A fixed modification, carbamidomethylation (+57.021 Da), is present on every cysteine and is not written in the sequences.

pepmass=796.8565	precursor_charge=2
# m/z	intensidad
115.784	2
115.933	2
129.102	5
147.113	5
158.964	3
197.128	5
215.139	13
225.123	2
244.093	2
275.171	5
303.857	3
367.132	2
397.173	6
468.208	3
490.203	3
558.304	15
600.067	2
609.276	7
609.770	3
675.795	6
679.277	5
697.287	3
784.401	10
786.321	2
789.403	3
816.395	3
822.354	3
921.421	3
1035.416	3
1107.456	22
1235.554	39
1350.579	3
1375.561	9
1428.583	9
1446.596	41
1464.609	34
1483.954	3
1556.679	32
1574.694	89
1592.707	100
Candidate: EIDGAWVPEPWGAK, carrying a calcium ion in place of two protons (+37.947 Da) at an undetermined site, 90%
Observed mass: 1591.698 Da
Fragment assignments: 129.102 = y1-H2O, 147.113 = y1, 215.139 = a2, 225.123 = b2-H2O, 244.093 = int. DGA, 275.171 = y3, 397.173 = b4-H2O, 468.208 = b5-H2O, 558.304 = y5, 609.276 = y11-H2O²⁺, 609.770 = y11-NH3²⁺, 675.795 = y12²⁺, 822.354 = y7, 921.421 = y8, 1035.416 = b9, 1235.554 = y11, 1350.579 = y12, 1375.561 = b12, 1428.583 = b13-H2O, 1446.596 = b13, 1592.707 = precursor

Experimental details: Derived from Nitrososphaera viennensis EN76. Sample details: strain: EN76; material: membrane fraction; medium: freshwater medium with ammonium chloride and pyruvate; setting: continuous bioreactor culture; extract: n-dodecyl-beta-D-maltoside solubilised membrane proteins, gel bands. The enzyme used for digestion was trypsin. Instrument = Q Exactive HF. These are deconvoluted peaks, so an ion of higher charge, the precursor included, can appear at its 1+ m/z.